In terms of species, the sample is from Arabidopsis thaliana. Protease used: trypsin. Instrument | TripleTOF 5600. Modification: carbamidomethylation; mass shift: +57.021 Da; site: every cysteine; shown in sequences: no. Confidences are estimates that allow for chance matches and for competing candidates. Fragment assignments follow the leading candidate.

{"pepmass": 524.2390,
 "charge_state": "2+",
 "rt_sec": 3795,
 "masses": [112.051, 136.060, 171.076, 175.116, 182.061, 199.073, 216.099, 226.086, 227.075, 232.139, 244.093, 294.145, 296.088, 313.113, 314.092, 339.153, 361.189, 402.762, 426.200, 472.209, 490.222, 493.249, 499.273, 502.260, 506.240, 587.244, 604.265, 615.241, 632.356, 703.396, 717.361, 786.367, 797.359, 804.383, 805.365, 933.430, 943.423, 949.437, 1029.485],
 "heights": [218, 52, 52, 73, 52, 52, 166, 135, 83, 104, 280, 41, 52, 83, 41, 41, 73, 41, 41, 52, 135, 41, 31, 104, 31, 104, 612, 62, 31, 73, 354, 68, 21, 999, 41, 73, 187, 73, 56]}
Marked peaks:
| m/z | ion |
|---|---|
| 175.116 | y(1) |
| 232.139 | y(2) |
| 361.189 | y(3) |
| 490.222 | y(4) |
| 604.265 | y(5) |
| 717.361 | y(6) |
| 804.383 | y(7) |
| 933.430 | y(8) |
| 244.093 | b(2) |
| 472.209 | y(4)-H2O |
| 587.244 | y(5)-NH3 |
| 786.367 | y(7)-H2O |
| 226.086 | b(2)-H2O |
| 313.113 | b(3)-H2O |
| 314.092 | b(3)-NH3 |
| 426.200 | b(4)-H2O |
| 216.099 | a(2) |
Sequences that fit:
#1 NESINEEGR (0.99)
Modified residues: none; Formula: C40H66N14O19; Theoretical neutral mass: 1046.4629 Da; Precursor mass error: +0.6 ppm; Cleavages seen: 8 of 8; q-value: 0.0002